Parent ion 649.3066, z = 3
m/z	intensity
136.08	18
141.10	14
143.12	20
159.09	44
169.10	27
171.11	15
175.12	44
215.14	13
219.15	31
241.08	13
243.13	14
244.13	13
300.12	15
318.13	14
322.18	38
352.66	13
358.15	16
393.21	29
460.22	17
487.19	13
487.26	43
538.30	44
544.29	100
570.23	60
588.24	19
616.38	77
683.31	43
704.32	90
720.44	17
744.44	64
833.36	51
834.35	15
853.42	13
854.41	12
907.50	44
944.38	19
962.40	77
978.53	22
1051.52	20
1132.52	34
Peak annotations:
| m/z | ion |
|---|---|
| 143.12 | internal LG-CO |
| 159.09 | imm. W |
| 171.11 | internal LG |
| 175.12 | y1+ |
| 215.14 | internal TI |
| 243.13 | internal IE |
| 244.13 | y4++ |
| 352.66 | y6++ |
| 358.15 | b3+ |
| 487.19 | b4+ |
| 487.26 | y4+ |
| 544.29 | y5+ |
| 570.23 | b5-H2O+ |
| 588.24 | b5+ |
| 683.31 | b6-H2O+ |
| 704.32 | y6+ |
| 833.36 | y7+ |
| 853.42 | b8-H2O+ |
| 944.38 | y8-H2O+ |
| 962.40 | y8+ |
| 1132.52 | y10+ |
Likeliest peptide: (cam)-GGWETILGIEEC(cam)GPSQR
How sure: 0.70
Other contenders: another sequence or form, 0.30

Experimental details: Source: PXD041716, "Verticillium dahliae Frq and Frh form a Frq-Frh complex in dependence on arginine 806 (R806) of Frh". Taxonomy: Verticillium dahliae JR2. The proteins underwent trypsin digestion. The mass spectrometer used for acquisition was Q Exactive HF. Fragment peaks have been charge-reduced to 1+ wherever their charge could be determined.